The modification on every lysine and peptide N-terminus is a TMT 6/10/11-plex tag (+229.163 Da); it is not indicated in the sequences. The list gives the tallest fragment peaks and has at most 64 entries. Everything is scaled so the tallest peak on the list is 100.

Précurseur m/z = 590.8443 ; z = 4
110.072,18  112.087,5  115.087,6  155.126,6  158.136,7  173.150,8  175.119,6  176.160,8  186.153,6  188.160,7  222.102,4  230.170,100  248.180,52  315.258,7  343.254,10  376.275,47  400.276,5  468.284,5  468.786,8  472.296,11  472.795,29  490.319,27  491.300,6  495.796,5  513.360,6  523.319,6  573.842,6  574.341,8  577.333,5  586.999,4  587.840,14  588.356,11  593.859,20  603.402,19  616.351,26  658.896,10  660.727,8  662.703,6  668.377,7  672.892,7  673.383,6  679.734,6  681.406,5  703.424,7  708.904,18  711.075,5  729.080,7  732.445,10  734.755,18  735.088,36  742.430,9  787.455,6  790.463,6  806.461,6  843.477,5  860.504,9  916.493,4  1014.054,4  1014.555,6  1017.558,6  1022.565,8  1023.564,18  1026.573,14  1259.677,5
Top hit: LEKDTEGLRQELNK [secure]
Molecular formula: C94[13C]12H181N24[15N]3O32 | Calculated mass: 2359.3680 Da | Precursor mass error: -8.4 ppm | Explained intensity: 51% | Backbone bonds with an ion: 12 of 13 | From protein: Apolipoprotein A-I (APOA1, A0A9L0RR06) | Position in protein: 98-111 | Protein's organism: Equus caballus | Residues the ladder does not order: K3-D4
What each peak is: imm R-NH3 at 112.087; cleaved tag at 230.170; a1 at 315.258; b1 at 343.254; y1 at 376.275; b2 at 472.296; b4++ at 472.795; y2 at 490.319; b5++ at 523.319; internal KDT at 574.341; b6++ at 587.840; y8++ at 593.859; y3 at 603.402; b7++ at 616.351; b8++ at 672.892; y13+++ at 673.383; y10++ at 708.904; y4 at 732.445; b9-NH3++ at 742.430; b10-NH3++ at 806.461; y5-NH3 at 843.477; y5 at 860.504

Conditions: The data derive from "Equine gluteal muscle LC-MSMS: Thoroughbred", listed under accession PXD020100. This sample is of Equus caballus origin. The sample: strain: Thoroughbred; material: gluteus medius muscle; mixed groups: 5 RER-susceptible and 5 control horses in one TMT11 multiplex. The sample was digested using trypsin. The mass spectrometer was Q Exactive HF.